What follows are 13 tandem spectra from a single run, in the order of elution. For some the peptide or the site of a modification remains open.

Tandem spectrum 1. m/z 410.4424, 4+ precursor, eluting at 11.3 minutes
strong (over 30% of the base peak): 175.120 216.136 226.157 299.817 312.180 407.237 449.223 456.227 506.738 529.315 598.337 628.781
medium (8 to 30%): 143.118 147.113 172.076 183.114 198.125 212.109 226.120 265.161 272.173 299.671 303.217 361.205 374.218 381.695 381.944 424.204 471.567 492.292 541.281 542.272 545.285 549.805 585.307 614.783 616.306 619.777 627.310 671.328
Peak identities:
175.12 y1+
183.11 b2-NH3+
212.11 y3-H2O++
265.16 b5-H3PO4++
299.82 y7+++
312.18 y2+
449.22 y7++
506.74 b8++
529.32 b5-H3PO4+
614.78 y10-H3PO4++
671.33 y11-H3PO4++
Match: KALS(ph)FDNRGEEHR
Match probability: 0.99
Observed mass: 1637.740 Da
Residues whose order the peaks leave open: K1-D6, N7-R8, G9-E11

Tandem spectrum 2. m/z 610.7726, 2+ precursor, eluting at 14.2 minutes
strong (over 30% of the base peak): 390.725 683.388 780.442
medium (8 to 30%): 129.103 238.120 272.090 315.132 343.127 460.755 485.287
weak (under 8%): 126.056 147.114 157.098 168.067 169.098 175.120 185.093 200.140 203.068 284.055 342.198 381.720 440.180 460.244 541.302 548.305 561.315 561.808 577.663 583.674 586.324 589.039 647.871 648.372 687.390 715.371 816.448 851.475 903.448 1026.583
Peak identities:
169.10 int AP
175.12 y1+
203.07 b2+
272.09 b3-H3PO4+
342.20 y6++
343.13 b4-H3PO4+
381.72 y7-H2O++
390.73 y7++
440.18 b5-H3PO4+
460.76 y9-H3PO4++
485.29 y4+
683.39 y6+
780.44 y7+
851.48 y8+
Match: SDS(ph)APPTPVNR
Match probability: 0.98
Observed mass: 1219.531 Da
Residues whose order the peaks leave open: S1-D2, P6-T7, P8-N10

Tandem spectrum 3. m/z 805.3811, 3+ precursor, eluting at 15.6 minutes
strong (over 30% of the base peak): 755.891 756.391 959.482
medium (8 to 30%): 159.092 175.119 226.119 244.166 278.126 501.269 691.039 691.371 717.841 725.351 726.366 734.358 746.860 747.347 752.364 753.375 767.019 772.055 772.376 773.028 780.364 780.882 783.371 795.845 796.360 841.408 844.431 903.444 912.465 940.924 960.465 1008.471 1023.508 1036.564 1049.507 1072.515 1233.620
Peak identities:
175.12 y1+
780.36 y16++
844.43 y9+
959.48 y22-H3PO4++
1008.47 y22++
1023.51 y24-H3PO4++
1072.52 y24++
Match: GAAAGAPSGSGAHGVS(ph)GVVGGGSAPDKR
Match probability: 0.55
Observed mass: 2413.121 Da

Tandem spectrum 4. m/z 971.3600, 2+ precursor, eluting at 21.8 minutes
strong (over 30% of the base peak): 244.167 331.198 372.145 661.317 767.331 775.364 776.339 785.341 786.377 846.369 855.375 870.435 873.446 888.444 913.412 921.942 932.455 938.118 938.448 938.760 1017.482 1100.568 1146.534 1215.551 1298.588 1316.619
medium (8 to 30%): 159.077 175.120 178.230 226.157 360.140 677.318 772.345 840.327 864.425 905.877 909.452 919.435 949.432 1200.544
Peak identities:
159.08 b2+
226.16 y2-H2O+
244.17 y2+
331.20 y3+
661.32 y6+
775.36 y7+
870.44 y8-H2O+
888.44 y8+
1017.48 y9+
1146.53 y10+
1215.55 y11-H3PO4+
1316.62 y12-H3PO4+
Match: SAS(ph)SDTS(ph)EELNSQDSPK
Match probability: 0.55
Alternatives: SASS(ph)DTS(ph)EELNSQDSPK, 0.30
Observed mass: 1940.705 Da

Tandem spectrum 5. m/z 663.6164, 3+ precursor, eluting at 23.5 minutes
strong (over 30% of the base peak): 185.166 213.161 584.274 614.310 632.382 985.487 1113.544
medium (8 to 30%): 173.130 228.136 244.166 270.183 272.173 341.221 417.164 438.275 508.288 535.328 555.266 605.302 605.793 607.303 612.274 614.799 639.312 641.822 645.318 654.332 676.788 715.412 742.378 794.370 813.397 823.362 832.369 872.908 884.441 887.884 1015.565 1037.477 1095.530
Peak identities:
228.14 b2+
612.27 y10++
645.32 y5-NH3+
676.79 y11++
832.37 y14-H3PO4++
1037.48 y8+
Match: VQES(ph)LEGEEMDEETKR
Match probability: 0.90
Observed mass: 1987.827 Da
Residues whose order the peaks leave open: V1-Q2, E3-L5, G7-E8, E9-R16

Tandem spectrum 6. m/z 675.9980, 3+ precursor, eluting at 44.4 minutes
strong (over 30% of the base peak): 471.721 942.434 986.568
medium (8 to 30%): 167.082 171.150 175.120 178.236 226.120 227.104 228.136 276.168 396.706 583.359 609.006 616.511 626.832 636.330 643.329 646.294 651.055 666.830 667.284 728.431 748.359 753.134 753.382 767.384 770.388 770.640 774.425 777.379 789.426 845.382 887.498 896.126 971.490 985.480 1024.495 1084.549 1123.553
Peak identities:
175.12 y1+
276.17 y2+
471.72 y8++
774.43 b7-H3PO4+
845.38 y7+
887.50 b8-H3PO4+
942.43 y8+
985.48 b8+
986.57 b9-H3PO4+
1084.55 b9+
Match: KYLTAS(ph)QLVPPDNQDTR
Match probability: 0.60
Alternatives: KYLT(ph)ASQLVPPDNQDTR, 0.25
Observed mass: 2024.972 Da

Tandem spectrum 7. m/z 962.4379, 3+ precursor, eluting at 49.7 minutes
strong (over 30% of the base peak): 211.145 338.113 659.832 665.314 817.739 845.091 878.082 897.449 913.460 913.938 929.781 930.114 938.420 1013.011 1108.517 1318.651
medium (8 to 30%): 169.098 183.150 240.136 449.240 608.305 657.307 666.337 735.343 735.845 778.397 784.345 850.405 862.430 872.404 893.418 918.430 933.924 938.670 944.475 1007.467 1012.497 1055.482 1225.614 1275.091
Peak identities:
183.15 int LP-CO
211.15 int LP
240.14 b3-H3PO4+
338.11 b3+
449.24 y4+
659.83 y12++
665.31 y6+
735.34 b13-H3PO4++
735.85 b13-H3PO4++ isotope
778.40 y7+
893.42 y8+
929.78 p-H3PO4+++
930.11 p-H3PO4+++ isotope
1007.47 y9+
1012.50 y18-H3PO4++
1108.52 y10+
1225.61 y22-H3PO4++
1318.65 y12+
Match: VGT(ph)PTDIHS(ph)EKELPITNDITDSSQK
Match probability: 0.85
Observed mass: 2884.292 Da
Residues whose order the peaks leave open: V1-T3, P4-L13, P14-I15, T20-D21, S22-K25

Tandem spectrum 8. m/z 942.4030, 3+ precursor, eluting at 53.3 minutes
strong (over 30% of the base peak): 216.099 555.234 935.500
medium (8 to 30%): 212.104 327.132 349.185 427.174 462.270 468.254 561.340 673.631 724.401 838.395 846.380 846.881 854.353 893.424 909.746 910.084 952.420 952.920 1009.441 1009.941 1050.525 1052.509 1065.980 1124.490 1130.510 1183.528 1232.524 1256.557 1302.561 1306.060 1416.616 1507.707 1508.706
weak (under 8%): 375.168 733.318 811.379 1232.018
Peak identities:
216.10 b2+
909.75 p-H3PO4+++
910.08 p-H3PO4+++ isotope
1232.02 y20++
1232.52 y20++ isotope
1256.56 y21-H3PO4++
Match: SQFSESESRS(ph)PLEEESHSTWMFK
Match probability: 0.20
Alternatives: SQFSESESRSPLEEESHS(ph)TWMFK, 0.10; SQFSESESRSPLEEES(ph)HSTWMFK, 0.10; SQFS(ph)ESESRSPLEEESHSTWMFK, 0.05
Observed mass: 2824.187 Da

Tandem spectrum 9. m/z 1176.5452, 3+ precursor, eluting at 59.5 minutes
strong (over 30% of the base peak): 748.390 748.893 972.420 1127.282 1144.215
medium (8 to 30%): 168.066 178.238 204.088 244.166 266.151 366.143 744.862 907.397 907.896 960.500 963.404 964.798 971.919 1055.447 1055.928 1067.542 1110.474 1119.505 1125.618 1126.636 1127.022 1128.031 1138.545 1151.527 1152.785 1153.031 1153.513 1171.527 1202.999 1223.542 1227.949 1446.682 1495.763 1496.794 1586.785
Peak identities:
244.17 y2+
744.86 y13++
907.40 b15++
963.40 b16-NH3++
971.92 b16++
972.42 y17-NH3++
1125.62 y10+
1153.03 y20++
1223.54 b10+
Match: GHREEEQEDLTKDMDEPS(ph)PVPNVEEVTLPK
Match probability: 0.60
Observed mass: 3526.614 Da

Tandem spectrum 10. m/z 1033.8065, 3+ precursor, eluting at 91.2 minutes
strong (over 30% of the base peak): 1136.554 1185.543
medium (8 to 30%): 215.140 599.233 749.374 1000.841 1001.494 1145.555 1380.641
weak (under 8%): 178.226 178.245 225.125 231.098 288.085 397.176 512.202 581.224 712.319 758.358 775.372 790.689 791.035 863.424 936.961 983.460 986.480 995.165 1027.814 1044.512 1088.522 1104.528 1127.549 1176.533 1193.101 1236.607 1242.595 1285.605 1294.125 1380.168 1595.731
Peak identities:
215.14 a2+
225.13 b2-H2O+
288.09 int GDD
397.18 b4-H2O+
512.20 b5-H2O+
599.23 b6-H2O+
712.32 b7-H2O+
749.37 y13-H3PO4++
863.42 y15-H3PO4++
936.96 y16-H3PO4++
1044.51 y18-H3PO4++
1136.55 y20-H3PO4++
1176.53 y20-H2O++
1185.54 y20++
1193.10 y21-H3PO4++
1236.61 y22-H3PO4++
1285.61 y22++
1294.13 y23-H3PO4++
1595.73 y13+
Match: ELGDDSLPSSQFLDGMNYLRYS(ph)LEGGR
Match probability: 0.90
Observed mass: 3098.398 Da
Residues whose order the peaks leave open: E1-D5, S6-L7, P8-D14, G15-R27

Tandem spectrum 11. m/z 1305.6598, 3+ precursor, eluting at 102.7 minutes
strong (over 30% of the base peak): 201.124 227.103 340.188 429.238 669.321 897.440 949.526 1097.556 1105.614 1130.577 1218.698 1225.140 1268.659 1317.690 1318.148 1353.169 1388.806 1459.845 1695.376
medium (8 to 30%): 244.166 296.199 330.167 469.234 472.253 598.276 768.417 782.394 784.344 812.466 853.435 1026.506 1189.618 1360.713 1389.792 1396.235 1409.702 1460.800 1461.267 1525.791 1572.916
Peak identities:
201.12 b2+
227.10 int PE
244.17 y2+
296.20 b3-H2O+
330.17 int TLD
340.19 int PEL
429.24 b4+
469.23 int PELE
472.25 y4+
598.28 int PELEE
768.42 b7+
812.47 y7+
949.53 y8+
1026.51 b9+
1105.61 y10+
1189.62 y22-H3PO4++
1218.70 y11+
1225.14 y23-H3PO4++
1268.66 y24-H3PO4++
1353.17 y25++
1360.71 y26-H3PO4++
1388.81 y13+
1396.24 y27-H3PO4++
1409.70 y26++
1459.85 y14+
1572.92 y15+
Match: VTLDPELEEALASAS(ph)DTELYDLAAVLGVHNLLNNPK
Match probability: 0.70
Alternatives: VTLDPELEEALASASDT(ph)ELYDLAAVLGVHNLLNNPK, 0.25
Observed mass: 3913.958 Da

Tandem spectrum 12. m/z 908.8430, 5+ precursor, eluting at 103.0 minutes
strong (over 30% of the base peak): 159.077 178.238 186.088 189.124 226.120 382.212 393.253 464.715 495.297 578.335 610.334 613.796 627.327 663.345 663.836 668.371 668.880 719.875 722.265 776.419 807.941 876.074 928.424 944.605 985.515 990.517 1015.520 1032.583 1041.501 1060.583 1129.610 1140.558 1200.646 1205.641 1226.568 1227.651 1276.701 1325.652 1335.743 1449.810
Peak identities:
186.09 b2+
189.12 y2+
382.21 b4+
495.30 b5+
578.34 b6-H3PO4+
668.37 y12++
1015.52 b10-H3PO4+
1226.57 b11+
1227.65 b12-H3PO4+
1325.65 b12+
1335.74 y12+
1449.81 y13+
Match: GQPVLT(ph)PPDQLVIANIDQSDFEGFS(ph)YVNPQFVHPILQSAV
Match probability: 0.40
Alternatives: GQPVLT(ph)PPDQLVIANIDQS(ph)DFEGFSYVNPQFVHPILQSAV, 0.35; GQPVLT(ph)PPDQLVIANIDQSDFEGFSY(ph)VNPQFVHPILQSAV, 0.10
Observed mass: 4539.179 Da

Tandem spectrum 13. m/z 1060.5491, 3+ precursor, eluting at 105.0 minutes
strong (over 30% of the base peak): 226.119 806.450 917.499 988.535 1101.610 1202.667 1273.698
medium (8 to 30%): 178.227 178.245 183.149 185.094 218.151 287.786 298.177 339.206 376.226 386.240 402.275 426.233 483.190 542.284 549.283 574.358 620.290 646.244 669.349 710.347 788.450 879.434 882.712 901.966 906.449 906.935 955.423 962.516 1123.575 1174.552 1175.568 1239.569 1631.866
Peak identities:
185.09 int SP
218.15 y2+
226.12 int PQ
339.21 int PQL
402.28 y4+
426.23 int SPQL
574.36 y6+
788.45 y8+
806.45 y16++
917.50 y9+
962.52 y19-NH3++
988.54 y10+
1101.61 y11+
1202.67 y12+
1239.57 b12+
1273.70 y13+
Match: LSNVS(ph)SSGSINLLESPQLATLAEDVTAALAK
Match probability: 0.25
Alternatives: LSNVSS(ph)SGSINLLESPQLATLAEDVTAALAK, 0.20; LS(ph)NVSSSGSINLLESPQLATLAEDVTAALAK, 0.20; LSNVSSS(ph)GSINLLESPQLATLAEDVTAALAK, 0.15
Observed mass: 3178.625 Da

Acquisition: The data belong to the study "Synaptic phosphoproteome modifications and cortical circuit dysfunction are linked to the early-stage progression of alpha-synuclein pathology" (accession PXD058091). Species: Mus musculus. The digest was prepared with trypsin. Acquisition details: instrument Orbitrap Fusion Lumos, fragmentation HCD.